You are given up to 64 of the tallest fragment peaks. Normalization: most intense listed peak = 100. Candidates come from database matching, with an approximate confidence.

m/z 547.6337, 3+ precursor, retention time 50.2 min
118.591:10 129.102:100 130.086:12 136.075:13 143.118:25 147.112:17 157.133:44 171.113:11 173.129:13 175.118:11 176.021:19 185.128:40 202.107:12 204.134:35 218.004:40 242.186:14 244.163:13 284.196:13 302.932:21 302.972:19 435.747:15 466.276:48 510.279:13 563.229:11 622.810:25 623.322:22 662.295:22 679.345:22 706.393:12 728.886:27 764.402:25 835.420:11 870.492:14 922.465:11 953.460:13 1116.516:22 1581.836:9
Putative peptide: LAVLKYYKVDEN(+0.98)GK [firm, 98%]
PTMs: deamidation on N12
Monoisotopic mass: 1639.8821 Da
Error: -1.7 ppm
Matched intensity: 61%
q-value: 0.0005
Residues the ladder does not order: Y7-K8, D10-N12
Fragment annotation: 129.102 is y1-H2O; 130.086 is y1-NH3; 136.075 is imm. Y; 143.118 is int AV-CO; 147.112 is y1; 157.133 is a2; 171.113 is int AV; 185.128 is b2; 204.134 is y2; 242.186 is int LK; 284.196 is b3; 563.229 is y5; 622.810 is y10++; 662.295 is y6; 679.345 is y11++; 728.886 is y12++; 764.402 is y13++; 953.460 is y8; 1116.516 is y9

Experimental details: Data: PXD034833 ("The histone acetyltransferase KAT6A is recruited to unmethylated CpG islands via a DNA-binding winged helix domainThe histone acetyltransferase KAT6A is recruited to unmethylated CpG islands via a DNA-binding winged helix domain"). The sample was sourced from Homo sapiens. Affinity purification–mass spectrometry to identify interaction partners of the histone acetyltransferase KAT6A. FLAG-HA-tagged wild-type KAT6A, a winged helix WH1 KQ-AA DNA-binding mutant and a FLAG-HA-GFP control were stably expressed in HEK293 cells and immunoprecipitated, in biological triplicates. Experimental condition: strain: HEK293; material: cells; extract: FLAG immunoprecipitation. The peptides come from proteins digested with trypsin. The fragmentation method was HCD, and the measurements were made on Q Exactive HF.